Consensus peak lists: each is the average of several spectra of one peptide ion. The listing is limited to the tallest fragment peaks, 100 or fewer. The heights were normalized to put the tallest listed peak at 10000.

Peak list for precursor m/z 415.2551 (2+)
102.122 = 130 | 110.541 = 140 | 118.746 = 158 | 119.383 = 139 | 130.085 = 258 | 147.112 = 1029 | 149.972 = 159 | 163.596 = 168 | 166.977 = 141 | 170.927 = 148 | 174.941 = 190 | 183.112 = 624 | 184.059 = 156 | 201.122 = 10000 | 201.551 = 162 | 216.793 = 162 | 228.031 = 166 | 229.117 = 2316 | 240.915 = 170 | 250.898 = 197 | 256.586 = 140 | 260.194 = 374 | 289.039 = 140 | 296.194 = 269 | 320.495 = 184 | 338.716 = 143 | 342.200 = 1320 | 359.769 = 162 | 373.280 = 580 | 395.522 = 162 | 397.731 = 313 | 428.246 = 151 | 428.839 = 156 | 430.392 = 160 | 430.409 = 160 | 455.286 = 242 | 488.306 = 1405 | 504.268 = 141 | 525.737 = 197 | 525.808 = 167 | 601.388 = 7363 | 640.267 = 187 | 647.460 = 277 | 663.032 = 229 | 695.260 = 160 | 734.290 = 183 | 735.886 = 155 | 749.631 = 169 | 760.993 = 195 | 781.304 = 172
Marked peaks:
m/z 147.112: y1 +K
m/z 260.194: y2 +I
m/z 373.280: y3 +I
m/z 488.306: y4 +D
m/z 601.388: y5 +L
m/z 229.117: b2 +DL
m/z 342.200: b3 +L
m/z 130.085: y1-NH3
m/z 201.122: a2
m/z 455.286: int(LLDI)
Top candidate: DLLDIIK
Conf.: moderate, 75%

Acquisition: Derived from Mus musculus. Precursors were fragmented using HCD.